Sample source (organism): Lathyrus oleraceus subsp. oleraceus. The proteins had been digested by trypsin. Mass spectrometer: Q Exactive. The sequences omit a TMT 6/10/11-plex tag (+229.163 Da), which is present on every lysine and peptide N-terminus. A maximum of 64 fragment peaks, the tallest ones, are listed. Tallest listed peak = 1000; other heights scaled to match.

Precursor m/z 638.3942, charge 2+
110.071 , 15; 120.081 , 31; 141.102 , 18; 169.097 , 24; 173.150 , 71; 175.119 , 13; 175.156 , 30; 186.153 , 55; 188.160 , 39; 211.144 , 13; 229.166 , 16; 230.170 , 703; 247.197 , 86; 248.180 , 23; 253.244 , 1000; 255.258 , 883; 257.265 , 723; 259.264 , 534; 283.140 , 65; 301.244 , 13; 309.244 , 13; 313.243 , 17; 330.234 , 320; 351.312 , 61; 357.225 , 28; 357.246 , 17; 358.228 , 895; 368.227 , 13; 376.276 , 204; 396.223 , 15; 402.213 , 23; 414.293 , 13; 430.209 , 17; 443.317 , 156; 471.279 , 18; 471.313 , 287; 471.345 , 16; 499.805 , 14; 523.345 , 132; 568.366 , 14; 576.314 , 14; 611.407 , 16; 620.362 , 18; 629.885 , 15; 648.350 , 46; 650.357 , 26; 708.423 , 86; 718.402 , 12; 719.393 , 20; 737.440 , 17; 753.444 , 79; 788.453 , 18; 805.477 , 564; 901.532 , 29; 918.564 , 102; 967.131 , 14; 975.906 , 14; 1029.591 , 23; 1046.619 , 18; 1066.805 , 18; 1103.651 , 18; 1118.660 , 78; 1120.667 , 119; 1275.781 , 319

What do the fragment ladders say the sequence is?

Precursor m/z 638.3942, charge 2+, neutral mass 1274.774 Da.

y-ion series, C-terminus onward, starting at 19.018 (water plus a proton):
y1 376.276: +357.258 = K(+229.16)
y2 523.345: +147.069 = F
y4 708.423: +185.078 = a gap, perhaps A + N, or G + Q
y5 805.477: +97.054 = P
y6 918.564: +113.087 = L/I
From the last y ion up to MH+: 357.22 = Q with the terminal +229.16

b ions, from the N-terminus, starting at a proton (1.007):
b1 358.228: +357.221 = Q with the terminal +229.16
b2 471.313: +113.085 = L/I
b3 568.366: +97.053 = P
b5 753.444: +185.078 = a gap, perhaps A + N, or G + Q
Remainder from the last b ion to MH+ minus water: 504.33 = a gap, perhaps F + K(+229.16)

Together the steps give QLP{185.078}FK, with each open stretch written as its mass. L stands for leucine or isoleucine, which have the same mass.

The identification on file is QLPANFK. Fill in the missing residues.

AN weighs 185.080, for the gap of 185.078.
Peptide mass: 1274.775 Da (calculated).

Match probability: 95%
Peak labels:
* 120.08 = imm F
* 230.17 = intact tag
* 283.14 = PAN internal
* 330.23 = a_1
* 358.23 = b_1
* 376.28 = y_1
* 396.22 = LPAN internal
* 430.21 = PANF internal
* 443.32 = a_2
* 471.31 = b_2
* 523.35 = y_2
* 568.37 = b_3
* 620.36 = y_3-NH3
* 629.89 = prec-NH3++
* 708.42 = y_4
* 753.44 = b_5
* 788.45 = y_5-NH3
* 805.48 = y_5
* 901.53 = y_6-NH3
* 918.56 = y_6
* 1275.78 = prec